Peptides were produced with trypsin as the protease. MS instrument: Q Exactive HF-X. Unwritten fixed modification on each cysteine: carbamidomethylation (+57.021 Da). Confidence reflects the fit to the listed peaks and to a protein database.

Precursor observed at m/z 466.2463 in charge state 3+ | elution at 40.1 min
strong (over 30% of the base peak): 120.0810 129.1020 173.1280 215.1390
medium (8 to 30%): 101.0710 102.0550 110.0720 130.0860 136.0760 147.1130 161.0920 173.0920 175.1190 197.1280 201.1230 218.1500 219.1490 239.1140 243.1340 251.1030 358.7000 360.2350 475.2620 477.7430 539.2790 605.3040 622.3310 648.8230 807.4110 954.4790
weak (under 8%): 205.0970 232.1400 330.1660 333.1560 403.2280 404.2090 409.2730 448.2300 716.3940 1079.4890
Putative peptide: SIEIFGQFN(deam)GRK (prob. 0.99)
Elemental formula: C63H97N17O19; Calculated mass: 1395.7147 Da; Precursor error: +1.7 ppm; Share of listed intensity explained: 71%; Backbone bonds with an ion: 8 of 11; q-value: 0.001; Residues whose order the peaks leave open: S1-I2, G6-Q7, G10-R11
Fragment ions: 101.0710 = Q immonium, 102.0550 = E immonium, 120.0810 = F immonium, 129.1020 = y(1)-H2O, 130.0860 = y(1)-NH3, 147.1130 = y(1), 173.1280 = a(2), 201.1230 = b(2), 205.0970 = internal-FG, 215.1390 = internal-IE-CO, 243.1340 = internal-IE, 330.1660 = b(3), 333.1560 = internal-FGQ, 360.2350 = y(3), 404.2090 = y(7)++, 475.2620 = y(4), 477.7430 = y(8)++, 605.3040 = y(5)-NH3, 622.3310 = y(5), 807.4110 = y(7), 954.4790 = y(8)